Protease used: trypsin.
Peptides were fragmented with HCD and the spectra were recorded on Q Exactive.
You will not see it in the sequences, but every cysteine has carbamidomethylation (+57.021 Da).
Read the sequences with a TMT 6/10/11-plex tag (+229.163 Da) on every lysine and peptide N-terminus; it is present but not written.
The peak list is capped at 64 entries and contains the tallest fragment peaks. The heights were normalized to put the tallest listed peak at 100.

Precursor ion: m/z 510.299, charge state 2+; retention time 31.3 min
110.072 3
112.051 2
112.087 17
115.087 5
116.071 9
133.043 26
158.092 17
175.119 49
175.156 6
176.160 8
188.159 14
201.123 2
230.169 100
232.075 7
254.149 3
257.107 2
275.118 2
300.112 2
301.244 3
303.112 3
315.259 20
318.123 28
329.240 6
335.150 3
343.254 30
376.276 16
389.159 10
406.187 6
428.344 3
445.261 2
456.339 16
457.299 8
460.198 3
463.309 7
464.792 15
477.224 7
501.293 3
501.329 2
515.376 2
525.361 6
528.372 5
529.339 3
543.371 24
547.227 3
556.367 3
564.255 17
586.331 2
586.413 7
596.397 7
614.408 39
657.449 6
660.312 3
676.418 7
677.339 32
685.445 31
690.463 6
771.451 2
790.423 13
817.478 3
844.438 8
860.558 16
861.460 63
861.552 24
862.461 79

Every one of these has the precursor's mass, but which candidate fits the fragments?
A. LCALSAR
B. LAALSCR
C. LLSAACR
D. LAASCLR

Candidate C.

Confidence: firm, 99%
Peak identities:
m/z 112.087: R-NH3 immonium
m/z 133.043: C(cam) immonium
m/z 158.092: y1-NH3
m/z 175.119: y1
m/z 201.123: int(LS)
m/z 230.169: tag ion
m/z 232.075: int(AC)
m/z 303.112: int(AAC)
m/z 315.259: a1
m/z 318.123: y2-NH3
m/z 335.150: y2
m/z 343.254: b1
m/z 389.159: y3-NH3
m/z 406.187: y3
m/z 428.344: a2
m/z 456.339: b2
m/z 460.198: y4-NH3
m/z 477.224: y4
m/z 501.293: precursor-H2O(2+)
m/z 515.376: a3
m/z 525.361: b3-H2O
m/z 543.371: b3
m/z 547.227: y5-NH3
m/z 564.255: y5
m/z 586.413: a4
m/z 596.397: b4-H2O
m/z 614.408: b4
m/z 657.449: a5
m/z 660.312: y6-NH3
m/z 677.339: y6
m/z 685.445: b5